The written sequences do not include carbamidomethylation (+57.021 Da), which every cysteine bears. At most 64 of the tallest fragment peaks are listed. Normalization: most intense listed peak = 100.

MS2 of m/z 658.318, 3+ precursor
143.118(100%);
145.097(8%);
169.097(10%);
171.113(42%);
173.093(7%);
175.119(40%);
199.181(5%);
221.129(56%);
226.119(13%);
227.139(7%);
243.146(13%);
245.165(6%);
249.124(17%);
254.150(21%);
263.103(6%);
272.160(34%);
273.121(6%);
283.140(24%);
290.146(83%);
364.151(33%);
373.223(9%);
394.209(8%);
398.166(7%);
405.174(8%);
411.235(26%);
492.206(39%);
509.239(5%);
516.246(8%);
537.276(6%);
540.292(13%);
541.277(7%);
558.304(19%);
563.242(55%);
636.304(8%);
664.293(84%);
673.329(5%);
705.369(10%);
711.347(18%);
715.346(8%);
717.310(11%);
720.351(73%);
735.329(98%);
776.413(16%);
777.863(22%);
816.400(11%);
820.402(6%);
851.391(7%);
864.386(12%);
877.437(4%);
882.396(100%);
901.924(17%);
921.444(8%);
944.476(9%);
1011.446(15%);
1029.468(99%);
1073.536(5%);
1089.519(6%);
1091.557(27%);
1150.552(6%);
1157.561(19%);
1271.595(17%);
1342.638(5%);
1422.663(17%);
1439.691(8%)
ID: GITFDPANKFFATASDDR
Chance of being right: 99%
Modifications: none
Elemental formula: C88H129N23O29
Calculated monoisotopic mass: 1971.9327 Da
Backbone bonds with an ion: 16 of 17
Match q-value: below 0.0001
From protein: Protein HIR (SMACR_07126, A0A8S8ZRG7)
Neutral mass: 1971.932 Da
Residues the ladder does not order: G1-I2
Peak labels: y8 at 882.396, a2 at 143.118, y9 at 1029.468, y7 at 735.329, y6 at 664.293, y2 at 290.146, y13²⁺ at 720.351, TF-CO internal at 221.129, y5 at 563.242, b2 at 171.113, y1 at 175.119, y4 at 492.206, b3 at 272.160, TFD internal at 364.151, b10 at 1091.557, PANK internal at 411.235, PAN internal at 283.140, y14²⁺ at 777.863, b3-H2O at 254.150, PANKF internal at 558.304, y10 at 1157.561, y13-H2O²⁺ at 711.347, TF internal at 249.124, y13-NH3 at 1422.663, y16²⁺ at 901.924, y11 at 1271.595, y9-H2O at 1011.446, NK internal at 243.146, y8-H2O at 864.386, y7-H2O at 717.310, PA internal at 169.097, PANKFF internal at 705.369, b9 at 944.476, y3 at 405.174, y13 at 1439.691, y11²⁺ at 636.304, AT-CO internal at 145.097, b5-H2O at 516.246, y15²⁺ at 851.391, AT internal at 173.093, DPAN internal at 398.166, b10-H2O²⁺ at 537.276, y2-NH3 at 273.121, FD internal at 263.103, b10-H2O at 1073.536, y12 at 1342.638

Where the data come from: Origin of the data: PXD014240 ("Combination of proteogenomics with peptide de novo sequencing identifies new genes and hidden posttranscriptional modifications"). The biological source of the sample is Sordaria macrospora. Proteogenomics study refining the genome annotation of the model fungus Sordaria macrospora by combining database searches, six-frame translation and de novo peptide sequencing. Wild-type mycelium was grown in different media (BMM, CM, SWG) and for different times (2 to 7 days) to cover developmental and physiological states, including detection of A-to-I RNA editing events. Conditions of this sample: strain: R19027 (wild type); genotype: wild type; genome: PRJNA391581; material: mycelium; time: 7 days; medium: BMM liquid medium; method: trypsin digestion, pH 8. The proteins had been digested by trypsin.